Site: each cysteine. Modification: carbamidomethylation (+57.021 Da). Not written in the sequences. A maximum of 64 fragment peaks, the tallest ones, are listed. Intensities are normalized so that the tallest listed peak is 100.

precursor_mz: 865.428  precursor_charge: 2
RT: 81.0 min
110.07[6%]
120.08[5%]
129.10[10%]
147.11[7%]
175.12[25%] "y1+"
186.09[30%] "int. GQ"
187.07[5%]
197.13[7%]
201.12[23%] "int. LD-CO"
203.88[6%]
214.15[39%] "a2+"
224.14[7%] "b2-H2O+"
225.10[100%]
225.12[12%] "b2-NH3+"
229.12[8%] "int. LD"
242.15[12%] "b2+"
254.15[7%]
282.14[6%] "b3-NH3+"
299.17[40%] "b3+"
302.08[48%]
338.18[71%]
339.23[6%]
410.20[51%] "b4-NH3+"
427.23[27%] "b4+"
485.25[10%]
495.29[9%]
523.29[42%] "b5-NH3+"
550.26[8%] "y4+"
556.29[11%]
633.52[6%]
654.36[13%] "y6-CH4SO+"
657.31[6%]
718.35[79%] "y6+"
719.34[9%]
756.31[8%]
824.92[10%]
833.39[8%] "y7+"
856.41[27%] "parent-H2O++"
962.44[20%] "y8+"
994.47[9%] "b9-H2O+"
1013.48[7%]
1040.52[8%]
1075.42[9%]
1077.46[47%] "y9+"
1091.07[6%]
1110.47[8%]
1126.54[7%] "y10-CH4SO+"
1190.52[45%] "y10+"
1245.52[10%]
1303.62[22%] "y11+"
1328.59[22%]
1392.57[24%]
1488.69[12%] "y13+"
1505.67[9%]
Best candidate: QLGQLLDEDPALM[Oxidation]DR
Confidence in the match: near certain
Mods: oxidation on M13
Cleavages seen: 10 of 14
Residues the ladder does not order: Q1-L2, P10-A11, L12-D14

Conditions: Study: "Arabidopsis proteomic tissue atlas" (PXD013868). Sample: Arabidopsis thaliana. The sample: strain: Columbia-0; genotype: wild type. The protease used was trypsin. Instrument and fragmentation method: Q Exactive HF, HCD.